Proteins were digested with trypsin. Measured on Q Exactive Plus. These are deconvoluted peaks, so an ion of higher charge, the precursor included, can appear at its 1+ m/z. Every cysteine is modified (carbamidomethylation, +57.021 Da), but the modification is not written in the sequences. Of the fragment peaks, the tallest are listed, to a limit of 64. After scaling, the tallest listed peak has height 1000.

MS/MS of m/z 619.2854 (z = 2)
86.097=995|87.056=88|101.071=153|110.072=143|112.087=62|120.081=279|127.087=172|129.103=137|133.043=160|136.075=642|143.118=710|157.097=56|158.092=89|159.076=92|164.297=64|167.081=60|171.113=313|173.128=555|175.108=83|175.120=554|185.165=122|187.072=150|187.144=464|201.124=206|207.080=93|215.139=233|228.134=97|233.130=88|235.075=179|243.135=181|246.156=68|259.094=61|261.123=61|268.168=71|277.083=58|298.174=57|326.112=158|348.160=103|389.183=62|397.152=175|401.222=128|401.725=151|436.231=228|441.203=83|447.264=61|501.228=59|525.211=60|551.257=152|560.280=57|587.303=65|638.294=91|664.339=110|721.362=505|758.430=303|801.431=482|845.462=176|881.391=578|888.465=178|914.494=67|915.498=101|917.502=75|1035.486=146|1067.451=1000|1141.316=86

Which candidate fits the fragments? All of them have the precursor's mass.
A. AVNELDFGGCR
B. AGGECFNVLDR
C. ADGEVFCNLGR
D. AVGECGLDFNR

Selected: D, AVGECGLDFNR. Matches among the b and y ions: 3 for A, 1 for B, 2 for C and 10 for D.

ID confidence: 0.99
What each peak is:
175.120 → y1
436.231 → y3
551.257 → y4
664.339 → y5
721.362 → y6
881.391 → y7
441.203 → y7 2+
1067.451 → y9
171.113 → b2
228.134 → b3
158.092 → y1-NH3
143.118 → a2
129.103 → VG-CO internal
157.097 → VG internal
159.076 → GE-CO internal
187.072 → GE internal
86.097 → immonium L/I
87.056 → immonium N
112.087 → immonium R-NH3
120.081 → immonium F
133.043 → immonium C(cam)